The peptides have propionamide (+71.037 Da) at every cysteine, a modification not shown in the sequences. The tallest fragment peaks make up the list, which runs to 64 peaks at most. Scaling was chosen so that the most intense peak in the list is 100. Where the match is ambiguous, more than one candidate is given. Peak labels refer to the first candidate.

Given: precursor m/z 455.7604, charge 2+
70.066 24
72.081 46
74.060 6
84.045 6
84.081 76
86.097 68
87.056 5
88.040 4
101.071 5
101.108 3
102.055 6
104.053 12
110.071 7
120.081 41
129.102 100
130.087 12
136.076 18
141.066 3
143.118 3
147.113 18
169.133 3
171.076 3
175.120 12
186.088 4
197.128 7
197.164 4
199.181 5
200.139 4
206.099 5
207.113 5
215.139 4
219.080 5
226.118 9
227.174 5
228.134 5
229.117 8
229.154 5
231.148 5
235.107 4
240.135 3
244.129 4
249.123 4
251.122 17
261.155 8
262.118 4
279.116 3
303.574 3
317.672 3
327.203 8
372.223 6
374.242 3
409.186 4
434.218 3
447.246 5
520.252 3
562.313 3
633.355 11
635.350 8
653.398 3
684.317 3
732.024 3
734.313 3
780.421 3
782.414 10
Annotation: y1-H2O = 129.102, imm(K-NH3) = 84.081, imm(L/I) = 86.097, imm(F) = 120.081, y1 = 147.113, y1-NH3 = 130.087, y6 = 782.414, y2 = 261.155, y5 = 635.350, imm(N) = 87.056, p-NH3^2 = 447.246, y2-NH3 = 244.129, int(FFN) = 409.186, y3 = 374.242, b4-NH3 = 520.252, a1 = 101.108
Potential peptides:
  KFFNLNK: high
Formula: C44H67N11O10 | Precursor error: -1.1 ppm | Share of listed intensity explained: 53% | Protein match: Cytoplasmic aconitate hydratase (ACO1, Q0VCU1) | Species: Bos taurus | Observed mass: 909.506 Da | Order not shown by the fragments: F3-N4

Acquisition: Sample source (organism): Bos taurus. Sample details: strain: German Holstein; material: kidney cortex and medulla; medium: total mixed ration, 15% crude protein. Digestion: trypsin. The instrument was Q Exactive HF.